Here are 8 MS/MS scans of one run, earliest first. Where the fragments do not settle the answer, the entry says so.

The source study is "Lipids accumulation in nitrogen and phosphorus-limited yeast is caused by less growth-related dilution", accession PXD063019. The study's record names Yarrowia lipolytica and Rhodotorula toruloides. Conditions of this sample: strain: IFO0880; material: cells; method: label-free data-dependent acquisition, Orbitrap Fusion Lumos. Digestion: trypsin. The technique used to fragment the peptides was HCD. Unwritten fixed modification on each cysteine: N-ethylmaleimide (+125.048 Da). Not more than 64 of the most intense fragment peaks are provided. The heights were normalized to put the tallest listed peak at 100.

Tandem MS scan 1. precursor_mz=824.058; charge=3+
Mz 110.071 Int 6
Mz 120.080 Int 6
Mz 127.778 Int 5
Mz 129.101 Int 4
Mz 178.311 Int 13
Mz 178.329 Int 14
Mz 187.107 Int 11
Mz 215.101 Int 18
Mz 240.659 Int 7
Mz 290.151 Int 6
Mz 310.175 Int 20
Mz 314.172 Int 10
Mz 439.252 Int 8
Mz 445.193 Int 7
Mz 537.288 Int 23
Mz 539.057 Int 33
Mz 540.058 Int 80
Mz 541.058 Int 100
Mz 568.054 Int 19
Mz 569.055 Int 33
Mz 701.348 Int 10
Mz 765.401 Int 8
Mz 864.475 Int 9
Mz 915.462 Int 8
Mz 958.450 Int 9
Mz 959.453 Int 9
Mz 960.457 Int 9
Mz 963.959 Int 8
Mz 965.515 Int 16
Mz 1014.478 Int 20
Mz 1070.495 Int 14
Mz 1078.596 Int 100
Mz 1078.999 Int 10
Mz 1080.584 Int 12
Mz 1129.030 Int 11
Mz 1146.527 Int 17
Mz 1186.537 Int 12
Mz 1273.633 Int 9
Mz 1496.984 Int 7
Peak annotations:
mz,ion
310.175,y2 +YK
701.348,y5 +LYD
915.462,y7 +VD
1273.633,y11
963.959,y17^2
1014.478,y18^2 +T
1078.999,y19^2 +E
215.101,b2 +VD
314.172,b3 +V
129.101,y1-H2O
1070.495,y19-NH3^2
187.107,a2
445.193,int. DVET
110.071,imm(H)
Match: VDVETEGTHTQGTTVVDLYDYK (prob. 0.90)

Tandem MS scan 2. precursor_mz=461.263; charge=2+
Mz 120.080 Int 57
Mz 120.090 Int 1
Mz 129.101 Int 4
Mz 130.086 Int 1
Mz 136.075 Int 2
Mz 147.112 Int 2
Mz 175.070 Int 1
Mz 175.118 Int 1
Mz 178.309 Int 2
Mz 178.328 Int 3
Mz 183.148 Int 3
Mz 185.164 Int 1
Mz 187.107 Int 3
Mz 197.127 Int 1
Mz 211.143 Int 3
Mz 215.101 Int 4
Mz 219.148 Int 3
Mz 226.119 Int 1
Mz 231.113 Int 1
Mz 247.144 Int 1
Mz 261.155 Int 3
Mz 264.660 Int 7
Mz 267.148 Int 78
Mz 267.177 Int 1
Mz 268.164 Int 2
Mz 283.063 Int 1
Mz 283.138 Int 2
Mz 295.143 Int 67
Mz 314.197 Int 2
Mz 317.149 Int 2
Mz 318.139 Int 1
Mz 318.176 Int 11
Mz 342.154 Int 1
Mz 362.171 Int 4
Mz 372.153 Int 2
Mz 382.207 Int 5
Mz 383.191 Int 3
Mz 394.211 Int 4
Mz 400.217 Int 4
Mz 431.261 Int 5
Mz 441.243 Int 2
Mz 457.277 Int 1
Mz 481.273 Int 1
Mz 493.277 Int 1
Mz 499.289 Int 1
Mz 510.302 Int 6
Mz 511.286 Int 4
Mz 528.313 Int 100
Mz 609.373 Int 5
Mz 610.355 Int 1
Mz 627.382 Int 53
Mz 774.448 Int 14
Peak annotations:
mz,ion
147.112,y1 +K
261.155,y2 +N
318.176,y3 +G
431.261,y4 +L
528.313,y5 +P
264.660,y5^2
627.382,y6 +V
314.197,y6^2
774.448,y7 +F
295.143,b2 +FF
394.211,b3 +V
129.101,y1-H2O
130.086,y1-NH3
511.286,y5-NH3
610.355,y6-NH3
267.148,a2
183.148,int. PL-CO
197.127,int. VP
211.143,int. PL
219.148,int. FV-CO
247.144,int. FV
268.164,int. PLG
382.207,int. PLGN
457.277,int. FVPL
120.080,imm(F)
Match: FFVPLGNK (prob. 0.99)

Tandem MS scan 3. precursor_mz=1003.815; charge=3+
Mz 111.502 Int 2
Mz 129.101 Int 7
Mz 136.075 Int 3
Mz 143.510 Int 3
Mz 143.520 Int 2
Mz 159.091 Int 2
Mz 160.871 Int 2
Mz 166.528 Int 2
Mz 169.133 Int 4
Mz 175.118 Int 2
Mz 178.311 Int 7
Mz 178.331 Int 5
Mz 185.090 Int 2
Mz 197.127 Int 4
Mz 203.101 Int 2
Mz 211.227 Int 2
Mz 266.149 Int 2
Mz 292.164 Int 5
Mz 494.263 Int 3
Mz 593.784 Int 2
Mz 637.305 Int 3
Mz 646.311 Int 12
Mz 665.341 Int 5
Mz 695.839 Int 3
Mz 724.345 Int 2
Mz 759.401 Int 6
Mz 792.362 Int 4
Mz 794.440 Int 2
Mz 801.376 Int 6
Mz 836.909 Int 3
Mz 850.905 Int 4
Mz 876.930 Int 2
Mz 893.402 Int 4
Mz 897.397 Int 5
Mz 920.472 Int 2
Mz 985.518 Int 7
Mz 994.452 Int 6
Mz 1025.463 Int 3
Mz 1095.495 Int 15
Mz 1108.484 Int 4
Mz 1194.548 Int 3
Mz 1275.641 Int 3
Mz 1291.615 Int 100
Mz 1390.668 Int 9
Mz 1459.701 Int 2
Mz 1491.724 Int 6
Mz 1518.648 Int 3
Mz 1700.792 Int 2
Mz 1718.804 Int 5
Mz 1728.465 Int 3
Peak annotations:
mz,ion
175.118,y1 +R
665.341,y5
893.402,y6 +C
994.452,y7 +T
1095.495,y8 +T
1194.548,y9 +V
1291.615,y10 +P
646.311,y10^2
1491.724,y12 +TV
203.101,b2 +TT
494.263,b4 +YK
759.401,b7 +PPA
1275.641,b13
1390.668,b14 +D
695.839,b14^2
724.345,b15^2 +G
1718.804,b18 +ATV
637.305,y10-H2O^2
1025.463,y19-NH3^2
185.090,b2-H2O
593.784,b12-H2O^2
801.376,b17-H2O^2
1700.792,b18-H2O
850.905,b18-H2O^2
169.133,int. VP-CO
197.127,int. VP
266.149,int. PPA
292.164,int. YK
136.075,imm(Y)
Match: TTYKPPAPSSSSADGATVPVTTCPVYMR (prob. 0.99)

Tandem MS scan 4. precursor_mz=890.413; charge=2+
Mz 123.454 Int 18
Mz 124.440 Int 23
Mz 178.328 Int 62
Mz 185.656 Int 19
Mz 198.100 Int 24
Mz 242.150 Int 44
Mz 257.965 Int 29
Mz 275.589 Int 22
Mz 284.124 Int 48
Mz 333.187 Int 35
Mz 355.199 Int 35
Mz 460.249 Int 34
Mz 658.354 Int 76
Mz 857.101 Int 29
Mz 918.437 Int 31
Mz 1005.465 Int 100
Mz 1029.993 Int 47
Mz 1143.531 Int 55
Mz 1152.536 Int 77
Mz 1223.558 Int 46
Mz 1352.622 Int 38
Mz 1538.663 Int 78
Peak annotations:
mz,ion
333.187,y3 +ASR
658.354,y6 +PLD
918.437,y8 +ME
1005.465,y9 +S
1152.536,y10 +F
1223.558,y11 +A
1352.622,y12 +E
1538.663,y14 +GE
242.150,b2 +LQ
Match: LQGEEAFSMEPLDASR (prob. 0.99)

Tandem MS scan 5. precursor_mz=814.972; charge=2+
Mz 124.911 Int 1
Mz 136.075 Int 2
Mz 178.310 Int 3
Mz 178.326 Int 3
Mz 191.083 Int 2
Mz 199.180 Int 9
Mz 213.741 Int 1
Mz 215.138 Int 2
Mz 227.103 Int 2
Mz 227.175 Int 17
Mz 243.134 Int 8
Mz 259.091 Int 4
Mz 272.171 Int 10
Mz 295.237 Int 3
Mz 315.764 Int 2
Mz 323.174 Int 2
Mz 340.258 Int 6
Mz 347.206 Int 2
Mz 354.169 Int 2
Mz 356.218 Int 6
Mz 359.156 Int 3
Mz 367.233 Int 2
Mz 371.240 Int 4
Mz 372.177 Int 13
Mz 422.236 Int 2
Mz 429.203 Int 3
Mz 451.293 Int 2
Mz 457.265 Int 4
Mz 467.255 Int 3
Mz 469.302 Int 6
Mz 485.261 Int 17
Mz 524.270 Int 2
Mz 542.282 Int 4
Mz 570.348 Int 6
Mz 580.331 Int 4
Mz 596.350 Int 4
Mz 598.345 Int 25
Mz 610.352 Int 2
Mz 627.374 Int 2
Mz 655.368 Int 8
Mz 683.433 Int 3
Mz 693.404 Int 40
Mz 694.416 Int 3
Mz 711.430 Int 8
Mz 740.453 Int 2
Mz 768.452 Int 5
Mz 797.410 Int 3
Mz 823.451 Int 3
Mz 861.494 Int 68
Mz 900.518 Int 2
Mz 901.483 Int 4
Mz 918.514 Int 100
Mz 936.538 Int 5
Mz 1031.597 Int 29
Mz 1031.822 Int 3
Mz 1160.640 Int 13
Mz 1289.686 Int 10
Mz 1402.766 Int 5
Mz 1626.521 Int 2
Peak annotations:
mz,ion
272.171,y2 +PR
371.240,y3 +V
596.350,y5 +PQ
693.404,y6 +P
861.494,y8 +PA
918.514,y9 +G
1031.597,y10 +L
1160.640,y11 +E
1289.686,y12 +E
1402.766,y13 +L
227.175,b2 +IL
340.258,b3 +L
469.302,b4 +E
598.345,b5 +E
711.430,b6 +L
768.452,b7 +G
936.538,b9 +PA
901.483,y9-NH3
451.293,b4-H2O
580.331,b5-H2O
199.180,a2
570.348,a5
683.433,a6
740.453,a7
215.138,int. LE-CO
243.134,int. LE
259.091,int. EE
354.169,int. LEE-H2O
356.218,int. LLE
372.177,int. LEE
485.261,int. LLEE
Match: ILLEELGPAPPQVPR (prob. 0.50); ILLEEIGPAPPQVPR (prob. 0.50)

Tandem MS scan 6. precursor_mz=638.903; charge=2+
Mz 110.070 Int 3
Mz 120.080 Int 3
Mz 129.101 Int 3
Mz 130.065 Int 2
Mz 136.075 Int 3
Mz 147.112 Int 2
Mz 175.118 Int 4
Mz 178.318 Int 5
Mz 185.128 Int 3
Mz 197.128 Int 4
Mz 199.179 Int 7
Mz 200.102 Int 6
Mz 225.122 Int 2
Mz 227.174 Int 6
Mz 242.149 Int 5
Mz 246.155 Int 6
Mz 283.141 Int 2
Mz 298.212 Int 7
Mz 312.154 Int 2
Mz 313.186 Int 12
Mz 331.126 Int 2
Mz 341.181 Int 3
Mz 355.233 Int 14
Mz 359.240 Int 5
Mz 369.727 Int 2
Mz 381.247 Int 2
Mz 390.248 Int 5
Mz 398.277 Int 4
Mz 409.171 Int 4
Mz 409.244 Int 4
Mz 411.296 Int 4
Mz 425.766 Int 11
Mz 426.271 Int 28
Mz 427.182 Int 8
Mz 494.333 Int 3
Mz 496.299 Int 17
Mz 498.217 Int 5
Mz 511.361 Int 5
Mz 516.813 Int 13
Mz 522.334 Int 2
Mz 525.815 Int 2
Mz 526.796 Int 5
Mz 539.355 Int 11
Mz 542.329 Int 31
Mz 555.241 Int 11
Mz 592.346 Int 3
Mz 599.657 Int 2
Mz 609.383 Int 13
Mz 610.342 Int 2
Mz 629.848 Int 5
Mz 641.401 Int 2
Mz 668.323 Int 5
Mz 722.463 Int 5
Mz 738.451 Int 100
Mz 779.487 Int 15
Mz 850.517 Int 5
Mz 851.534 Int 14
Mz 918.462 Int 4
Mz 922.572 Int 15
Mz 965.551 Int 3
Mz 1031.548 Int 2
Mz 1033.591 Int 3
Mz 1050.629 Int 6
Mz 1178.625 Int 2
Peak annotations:
mz,ion
147.112,y1 +K
542.329,y5
641.401,y6 +V
738.451,y7 +P
369.727,y7^2
851.534,y8 +L
922.572,y9 +A
1050.629,y10 +Q
525.815,y10^2
227.174,b2 +LL
355.233,b3 +Q
426.271,b4 +A
539.355,b5 +L
129.101,y1-H2O
409.244,b4-NH3
199.179,a2
398.277,a4
511.361,a5
185.128,int. AL
197.128,int. PV
200.102,int. QA
242.149,int. LQ
283.141,int. PAN
313.186,int. LQA
381.247,int. ALPV
592.346,int. PVPANL
Match: LLQALPVPANLK (prob. 0.99)

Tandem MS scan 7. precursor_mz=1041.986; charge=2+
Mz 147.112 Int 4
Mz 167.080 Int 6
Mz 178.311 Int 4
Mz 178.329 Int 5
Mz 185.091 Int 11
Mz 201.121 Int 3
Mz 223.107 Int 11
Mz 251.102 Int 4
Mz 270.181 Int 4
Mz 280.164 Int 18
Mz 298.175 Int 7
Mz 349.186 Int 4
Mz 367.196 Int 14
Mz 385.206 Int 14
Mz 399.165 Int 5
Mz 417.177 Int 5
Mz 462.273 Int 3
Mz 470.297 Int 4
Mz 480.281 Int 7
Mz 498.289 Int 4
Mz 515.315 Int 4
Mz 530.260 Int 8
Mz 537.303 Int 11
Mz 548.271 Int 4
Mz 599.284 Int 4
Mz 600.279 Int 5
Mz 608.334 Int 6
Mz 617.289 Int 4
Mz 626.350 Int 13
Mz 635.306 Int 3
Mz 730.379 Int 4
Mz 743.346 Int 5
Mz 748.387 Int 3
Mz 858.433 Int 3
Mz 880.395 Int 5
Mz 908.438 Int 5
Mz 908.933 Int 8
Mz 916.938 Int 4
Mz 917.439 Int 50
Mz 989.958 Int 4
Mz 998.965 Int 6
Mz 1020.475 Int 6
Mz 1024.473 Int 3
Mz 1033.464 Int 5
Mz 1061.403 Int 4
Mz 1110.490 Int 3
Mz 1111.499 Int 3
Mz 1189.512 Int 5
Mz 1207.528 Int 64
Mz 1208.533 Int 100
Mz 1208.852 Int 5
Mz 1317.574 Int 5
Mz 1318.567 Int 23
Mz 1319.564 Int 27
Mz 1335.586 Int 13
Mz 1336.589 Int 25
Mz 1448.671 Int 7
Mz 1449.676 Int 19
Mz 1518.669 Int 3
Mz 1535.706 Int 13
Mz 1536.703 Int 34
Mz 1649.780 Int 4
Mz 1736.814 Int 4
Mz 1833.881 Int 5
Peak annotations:
mz,ion
147.112,y1 +K
537.303,y5
880.395,y7 +CD
1207.528,y10 +PTE
1335.586,y11 +Q
1448.671,y12 +I
1535.706,y13 +S
916.938,y16^2 +PSL
251.102,b2 +SY
548.271,b5 +PSL
635.306,b6 +S
748.387,b7 +I
1189.512,y10-H2O
1317.574,y11-H2O
1318.567,y11-NH3
1518.669,y13-NH3
989.958,y17-NH3^2
417.177,b4-H2O
530.260,b5-H2O
617.289,b6-H2O
730.379,b7-H2O
858.433,b8-H2O
223.107,a2
1033.464,p-NH3^2
280.164,int. PSL-H2O
298.175,int. PSL
385.206,int. PSLS
498.289,int. PSLSI
626.350,int. PSLSIQ
1319.564,y11-NH3 M+1
Match: SYPSLSIQPTECDSFGVK (prob. 0.99)

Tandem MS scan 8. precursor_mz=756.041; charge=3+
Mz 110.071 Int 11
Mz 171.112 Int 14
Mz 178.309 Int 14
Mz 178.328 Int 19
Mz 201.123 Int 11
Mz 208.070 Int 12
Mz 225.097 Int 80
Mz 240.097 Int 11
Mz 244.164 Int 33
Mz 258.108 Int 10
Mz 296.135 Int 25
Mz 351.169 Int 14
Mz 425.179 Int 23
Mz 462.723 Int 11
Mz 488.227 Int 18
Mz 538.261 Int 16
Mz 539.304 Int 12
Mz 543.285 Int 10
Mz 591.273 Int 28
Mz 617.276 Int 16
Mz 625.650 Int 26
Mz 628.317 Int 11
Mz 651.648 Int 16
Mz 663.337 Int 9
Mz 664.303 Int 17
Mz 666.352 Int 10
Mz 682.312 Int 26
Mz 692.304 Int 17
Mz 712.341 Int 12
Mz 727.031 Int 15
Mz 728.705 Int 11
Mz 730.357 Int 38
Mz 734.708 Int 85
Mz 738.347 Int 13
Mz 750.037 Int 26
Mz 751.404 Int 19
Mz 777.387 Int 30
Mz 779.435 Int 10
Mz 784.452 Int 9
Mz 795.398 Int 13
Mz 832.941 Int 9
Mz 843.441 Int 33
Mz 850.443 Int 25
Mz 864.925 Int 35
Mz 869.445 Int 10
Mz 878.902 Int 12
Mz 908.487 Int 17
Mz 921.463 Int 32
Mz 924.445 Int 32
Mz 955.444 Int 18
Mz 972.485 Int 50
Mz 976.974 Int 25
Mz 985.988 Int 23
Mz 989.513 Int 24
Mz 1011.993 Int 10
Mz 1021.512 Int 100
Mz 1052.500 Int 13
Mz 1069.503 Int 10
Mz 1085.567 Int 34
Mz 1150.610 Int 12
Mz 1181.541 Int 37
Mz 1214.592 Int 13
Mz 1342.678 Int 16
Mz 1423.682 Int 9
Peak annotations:
mz,ion
351.169,y3 +GM[Oxidation]K
488.227,y4 +H
617.276,y5 +E
730.357,y6 +L
843.441,y7 +I
972.485,y8 +E
1085.567,y9 +I
543.285,y9^2
1214.592,y10 +E
1342.678,y11 +Q
864.925,y15^2
921.463,y16^2 +L
985.988,y17^2 +E
1021.512,y18^2 +A
727.031,y19^3 +H
225.097,b2 +SH
296.135,b3 +A
425.179,b4 +E
538.261,b5 +L
682.312,b7 +GS
795.398,b8 +I
924.445,b9 +E
462.723,b9^2
1052.500,b10 +Q
1181.541,b11 +E
591.273,b11^2
1423.682,b13 +IE
712.341,b13^2
666.352,y6-CH4SO
779.435,y7-CH4SO
908.487,y8-CH4SO
955.444,y8-NH3
1150.610,y10-CH4SO
663.337,y11-NH3^2
976.974,y17-H2O^2
989.513,y18-CH4SO^2
664.303,b7-H2O
777.387,b8-H2O
734.708,p-CH4SO^3
750.037,p-H2O^3
171.112,int. LG
201.123,int. SI
240.097,int. EQ-H2O
258.108,int. EQ
110.071,imm(H)
Match: SHAELGSIEQEIEILEHGM[Oxidation]K (prob. 0.99)